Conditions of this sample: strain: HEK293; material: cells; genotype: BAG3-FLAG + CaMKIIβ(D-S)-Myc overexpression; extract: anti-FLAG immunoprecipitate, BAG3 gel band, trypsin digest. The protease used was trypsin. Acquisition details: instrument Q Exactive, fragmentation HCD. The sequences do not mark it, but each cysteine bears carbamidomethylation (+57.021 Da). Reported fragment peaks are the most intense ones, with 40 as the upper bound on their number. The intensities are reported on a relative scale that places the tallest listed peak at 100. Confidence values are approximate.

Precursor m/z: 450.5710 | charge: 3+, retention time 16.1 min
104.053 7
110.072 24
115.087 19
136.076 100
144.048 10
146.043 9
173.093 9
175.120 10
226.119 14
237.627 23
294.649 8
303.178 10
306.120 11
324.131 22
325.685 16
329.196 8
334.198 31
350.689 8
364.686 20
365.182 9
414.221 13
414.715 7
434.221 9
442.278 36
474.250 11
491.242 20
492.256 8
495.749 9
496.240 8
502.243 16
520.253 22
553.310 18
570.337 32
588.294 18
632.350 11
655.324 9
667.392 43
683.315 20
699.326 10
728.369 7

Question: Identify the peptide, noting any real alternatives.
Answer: EGHPVYPQLRPG
Estimated probability: 0.99

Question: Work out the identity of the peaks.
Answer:
  136.076 immonium Y
  667.392 y6
  442.278 y4
  570.337 y5
  334.198 y6 2+
  110.072 immonium H
  520.253 b5
  324.131 b3
  683.315 b6
  553.310 y5-NH3
  502.243 b5-H2O
  325.685 y6-NH3 2+
  226.119 int. PQ
  306.120 b3-H2O
  655.324 a6
  173.093 y2
  329.196 y3
  492.256 a5

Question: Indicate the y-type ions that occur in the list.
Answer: y2, y3, y4, y5 and y6.

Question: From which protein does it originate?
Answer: BAG family molecular chaperone regulator 3 (BAG3, O95817), residues 81 to 92.

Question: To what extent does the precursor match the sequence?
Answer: From the calculated m/z, 450.5702, an error of +1.8 ppm follows.

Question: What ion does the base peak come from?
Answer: m/z 136.076, ion immonium Y, the immonium ion of tyrosine.